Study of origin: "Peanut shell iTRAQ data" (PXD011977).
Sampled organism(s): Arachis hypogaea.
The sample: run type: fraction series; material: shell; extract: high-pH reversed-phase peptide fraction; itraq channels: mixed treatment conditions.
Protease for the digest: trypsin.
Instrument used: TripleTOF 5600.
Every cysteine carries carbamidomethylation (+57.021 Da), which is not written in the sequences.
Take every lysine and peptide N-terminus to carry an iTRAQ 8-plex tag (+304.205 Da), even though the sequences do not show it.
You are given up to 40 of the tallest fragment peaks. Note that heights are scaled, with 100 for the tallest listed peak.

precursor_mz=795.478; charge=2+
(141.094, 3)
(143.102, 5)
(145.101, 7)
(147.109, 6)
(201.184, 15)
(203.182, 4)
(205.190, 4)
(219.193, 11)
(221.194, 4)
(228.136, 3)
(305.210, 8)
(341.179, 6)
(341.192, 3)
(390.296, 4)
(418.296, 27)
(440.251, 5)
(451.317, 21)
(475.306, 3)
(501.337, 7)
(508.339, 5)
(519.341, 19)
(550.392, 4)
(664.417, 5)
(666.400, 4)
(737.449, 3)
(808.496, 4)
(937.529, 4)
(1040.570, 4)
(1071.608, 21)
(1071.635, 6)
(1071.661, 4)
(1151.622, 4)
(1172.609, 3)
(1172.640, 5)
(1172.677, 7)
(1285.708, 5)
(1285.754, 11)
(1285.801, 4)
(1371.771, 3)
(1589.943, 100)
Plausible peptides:
* LTPFYNVK [very high, 99%]
PTMs: only the fixed ones
Calculated mass: 1588.9438 Da
Explained intensity: 61%
Ion assignments: 305.210 = whole tag, 390.296 = a1, 418.296 = b1, 451.317 = y1, 501.337 = b2-H2O, 519.341 = b2, 550.392 = y2, 664.417 = y3, 1040.570 = b6, 1071.608 = y6, 1172.677 = y7, 1589.943 = prec